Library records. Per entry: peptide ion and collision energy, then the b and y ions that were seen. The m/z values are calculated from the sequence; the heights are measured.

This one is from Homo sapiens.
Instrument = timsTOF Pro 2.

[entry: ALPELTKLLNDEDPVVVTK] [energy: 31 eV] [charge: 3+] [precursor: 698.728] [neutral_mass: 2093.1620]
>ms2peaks
248.160 -- 55 = y2+
347.229 -- 74 = y3+
524.308 -- 15 = b5+
642.419 -- 52 = y6+
735.414 -- 100 = y13++
757.445 -- 17 = y7+
785.938 -- 55 = y14++
842.480 -- 58 = y15++
886.488 -- 17 = y8+
907.001 -- 61 = y16++
955.528 -- 68 = y17++
974.536 -- 36 = b18++
979.619 -- 35 = b9+
1001.515 -- 39 = y9+
1115.558 -- 17 = y10+
1228.642 -- 18 = y11+
END

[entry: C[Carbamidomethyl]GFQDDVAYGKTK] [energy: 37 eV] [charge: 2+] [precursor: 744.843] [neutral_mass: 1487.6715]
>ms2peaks
218.059 -- 42 = b2+
248.160 -- 64 = y2+
365.128 -- 45 = b3+
433.277 -- 75 = y4+
493.186 -- 36 = b4+
596.340 -- 14 = y5+
667.377 -- 100 = y6+
723.240 -- 14 = b6+
766.446 -- 35 = y7+
822.309 -- 30 = b7+
881.473 -- 16 = y8+
893.346 -- 35 = b8+
996.500 -- 39 = y9+
1124.558 -- 42 = y10+
1271.627 -- 55 = y11+
1328.648 -- 38 = y12+
END

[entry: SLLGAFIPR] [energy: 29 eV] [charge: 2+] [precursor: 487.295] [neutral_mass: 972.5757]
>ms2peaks
314.207 -- 55 = b3+
385.256 -- 94 = y3+
532.324 -- 100 = y4+
603.361 -- 15 = y5+
660.383 -- 70 = y6+
773.467 -- 88 = y7+
END

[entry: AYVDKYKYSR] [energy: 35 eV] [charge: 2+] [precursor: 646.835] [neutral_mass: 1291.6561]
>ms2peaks
235.108 -- 45 = b2+
262.151 -- 24 = y2+
425.214 -- 57 = y3+
449.203 -- 80 = b4+
553.309 -- 45 = y4+
577.298 -- 22 = b5+
716.373 -- 65 = y5+
740.361 -- 25 = b6+
844.468 -- 24 = y6+
959.495 -- 100 = y7+
1031.520 -- 22 = b8+
1058.563 -- 27 = y8+
1221.626 -- 94 = y9+
END